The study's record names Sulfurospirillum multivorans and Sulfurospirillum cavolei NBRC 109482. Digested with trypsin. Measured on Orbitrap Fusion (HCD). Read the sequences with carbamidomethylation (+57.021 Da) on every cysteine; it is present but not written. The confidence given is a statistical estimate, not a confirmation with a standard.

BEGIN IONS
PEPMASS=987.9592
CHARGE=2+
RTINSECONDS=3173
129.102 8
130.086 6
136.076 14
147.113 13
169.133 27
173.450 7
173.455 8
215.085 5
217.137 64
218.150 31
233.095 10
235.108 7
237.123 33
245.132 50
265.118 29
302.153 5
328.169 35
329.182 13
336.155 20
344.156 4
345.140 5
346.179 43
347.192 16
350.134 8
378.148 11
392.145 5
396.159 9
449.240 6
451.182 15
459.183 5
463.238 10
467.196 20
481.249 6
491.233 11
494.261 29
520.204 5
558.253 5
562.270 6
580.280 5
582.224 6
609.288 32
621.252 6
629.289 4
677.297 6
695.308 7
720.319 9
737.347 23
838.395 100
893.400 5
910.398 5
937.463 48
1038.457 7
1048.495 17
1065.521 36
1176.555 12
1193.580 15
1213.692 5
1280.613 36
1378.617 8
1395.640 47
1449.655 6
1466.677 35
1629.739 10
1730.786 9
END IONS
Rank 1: IMTYADSQQVTQDFEAK (0.99)
Chemical formula: C85H131N21O31S; Cleavages seen: 15 of 16; From protein: Phenylalanine--tRNA ligase beta subunit (pheT, A0AA86DXI8); Species: Sulfurospirillum multivorans; Observed mass: 1973.904 Da
Fragment annotation: 129.102 = y1-H2O, 130.086 = y1-NH3, 136.076 = immonium Y, 147.113 = y1, 215.085 = internal-MT-H2O, 217.137 = a2, 218.150 = y2, 233.095 = internal-MT, 235.108 = internal-YA, 237.123 = internal-TY-CO, 245.132 = b2, 265.118 = internal-TY, 328.169 = b3-H2O, 329.182 = y3-H2O, 336.155 = internal-TYA, 344.156 = internal-SQQ, 345.140 = internal-TQD, 346.179 = b3, 347.192 = y3, 350.134 = internal-YAD, 378.148 = internal-MTY-H2O, 392.145 = internal-DFE, 396.159 = internal-MTY, 451.182 = internal-TYAD, 459.183 = internal-DSQQ, 467.196 = internal-MTYA, 491.233 = b4-H2O, 494.261 = y4, 520.204 = internal-QDFE, 562.270 = b5-H2O, 580.280 = b5, 609.288 = y5, 677.297 = b6-H2O, 695.308 = b6, 720.319 = y6-NH3, 737.347 = y6, 838.395 = y7, 910.398 = b8, 937.463 = y8, 1038.457 = b9, 1048.495 = y9-NH3, 1065.521 = y9, 1176.555 = y10-NH3, 1193.580 = y10, 1280.613 = y11, 1378.617 = y12-NH3, 1395.640 = y12, 1449.655 = y13-NH3, 1466.677 = y13, 1629.739 = y14, 1730.786 = y15